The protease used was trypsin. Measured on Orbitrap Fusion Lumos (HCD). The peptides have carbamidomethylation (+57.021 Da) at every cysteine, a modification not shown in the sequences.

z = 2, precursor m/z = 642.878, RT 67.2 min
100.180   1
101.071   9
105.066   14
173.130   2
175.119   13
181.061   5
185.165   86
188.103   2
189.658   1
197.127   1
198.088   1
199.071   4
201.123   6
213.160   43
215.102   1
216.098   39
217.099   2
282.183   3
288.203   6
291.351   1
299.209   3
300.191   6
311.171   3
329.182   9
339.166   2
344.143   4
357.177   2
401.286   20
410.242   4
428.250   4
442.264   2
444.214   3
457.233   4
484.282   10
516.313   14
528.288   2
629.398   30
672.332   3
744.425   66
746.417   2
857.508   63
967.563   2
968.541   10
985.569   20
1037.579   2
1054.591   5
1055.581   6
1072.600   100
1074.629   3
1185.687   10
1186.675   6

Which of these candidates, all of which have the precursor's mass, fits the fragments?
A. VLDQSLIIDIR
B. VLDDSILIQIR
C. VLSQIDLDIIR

Candidate C: VLSQIDLDIIR. b and y ions matched to peaks: 7 for A, 5 for B and 13 for C.

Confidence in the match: 99%
Assigned peaks: 101.071 imm Q | 173.130 int(LS-CO) | 175.119 y1 | 185.165 a2 | 188.103 int(SQ-CO) | 198.088 int(SQ-H2O) | 201.123 int(LS) | 213.160 b2 | 216.098 int(SQ) | 217.099 int(SQ) 13C | 282.183 b3-H2O | 288.203 y2 | 300.191 b3 | 311.171 int(LSQ-H2O) | 329.182 int(LSQ) | 344.143 int(DLD) | 357.177 int(QID) | 401.286 y3 | 410.242 b4-H2O | 428.250 b4 | 442.264 int(LSQI) | 457.233 int(IDLD) | 484.282 y8-H2O++ | 516.313 y4 | 528.288 y9-NH3++ | 629.398 y5 | 744.425 y6 | 857.508 y7 | 967.563 y8-H2O | 968.541 y8-NH3 | 985.569 y8 | 1054.591 y9-H2O | 1055.581 y9-NH3 | 1072.600 y9 | 1185.687 y10